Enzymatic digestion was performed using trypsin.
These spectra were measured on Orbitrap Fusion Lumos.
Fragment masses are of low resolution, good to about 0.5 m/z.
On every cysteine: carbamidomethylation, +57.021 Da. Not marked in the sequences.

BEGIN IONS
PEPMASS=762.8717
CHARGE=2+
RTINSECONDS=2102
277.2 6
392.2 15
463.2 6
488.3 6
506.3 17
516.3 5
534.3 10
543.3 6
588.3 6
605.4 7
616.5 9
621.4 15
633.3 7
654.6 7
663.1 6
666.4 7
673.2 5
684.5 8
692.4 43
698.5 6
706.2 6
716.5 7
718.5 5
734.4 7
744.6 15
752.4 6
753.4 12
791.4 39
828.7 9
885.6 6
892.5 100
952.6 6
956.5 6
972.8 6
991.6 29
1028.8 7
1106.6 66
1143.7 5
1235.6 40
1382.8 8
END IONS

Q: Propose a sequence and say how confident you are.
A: AAFEDVTVADVMTR (prob. 99%)

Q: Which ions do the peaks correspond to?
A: 506.3 (y4), 621.4 (y5), 692.4 (y6), 791.4 (y7), 892.5 (y8), 991.6 (y9), 1106.6 (y10), 1235.6 (y11), 1382.8 (y12), 534.3 (b5), 633.3 (b6), 734.4 (b7), 488.3 (y4-H2O), 718.5 (y13-H2O++), 516.3 (b5-H2O), 716.5 (b7-H2O), 605.4 (a6)

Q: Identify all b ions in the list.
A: b5, b6 and b7.